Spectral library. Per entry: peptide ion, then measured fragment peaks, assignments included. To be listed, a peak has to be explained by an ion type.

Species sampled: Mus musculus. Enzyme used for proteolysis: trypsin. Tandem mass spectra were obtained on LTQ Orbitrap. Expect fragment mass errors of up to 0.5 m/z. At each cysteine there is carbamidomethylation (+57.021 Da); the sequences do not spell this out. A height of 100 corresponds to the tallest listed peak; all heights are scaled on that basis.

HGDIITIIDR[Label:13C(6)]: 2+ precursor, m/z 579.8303
195.27 = 3 b2,
296.15 = 2 y2,
423.23 = 5 b4,
518.41 = 6 b5-H2O,
519.48 = 3 b5-H2O isotope,
522.54 = 2 y4,
536.39 = 100 b5,
537.46 = 6 b5 isotope,
570.62 = 11 p-H2O++,
736.48 = 4 y6,
849.76 = 3 y7,
964.74 = 4 y8,
1021.56 = 3 y9
Est. probability: 0.99

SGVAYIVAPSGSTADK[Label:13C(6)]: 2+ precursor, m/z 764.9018
315.20 = 4 b4,
460.22 = 8 b5-H2O,
478.31 = 8 b5,
527.45 = 5 y5,
563.32 = 4 a6,
573.28 = 18 b6-H2O,
574.35 = 4 b6-H2O isotope,
584.20 = 6 y6,
591.31 = 36 b6,
662.26 = 16 a7,
671.53 = 5 y7,
672.45 = 18 b7-H2O,
690.32 = 56 b7,
743.47 = 60 b8-H2O,
750.57 = 9 y8-H2O,
755.71 = 11 p-H2O++,
821.60 = 2 y9-H2O,
839.53 = 100 y9,
920.63 = 3 y10-H2O,
938.50 = 78 y10,
1051.74 = 28 y11,
1214.79 = 9 y12,
1261.59 = 3 b14,
1285.77 = 2 y13,
1376.57 = 2 b15
Est. probability: 0.99

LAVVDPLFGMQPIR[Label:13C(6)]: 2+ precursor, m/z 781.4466
391.47 = 29 y3,
498.27 = 17 b5,
519.51 = 19 y4,
532.89 = 10 y9++,
590.36 = 4 y10++,
650.58 = 5 y5,
689.45 = 13 y6-H2O or y12++,
707.49 = 34 y6,
772.56 = 11 p-H2O++,
854.59 = 23 y7,
912.48 = 5 b9,
1043.57 = 14 b10,
1064.73 = 100 y9,
1171.58 = 40 b11,
1179.63 = 67 y10,
1278.82 = 21 y11,
1381.68 = 12 b13
Est. probability: 0.99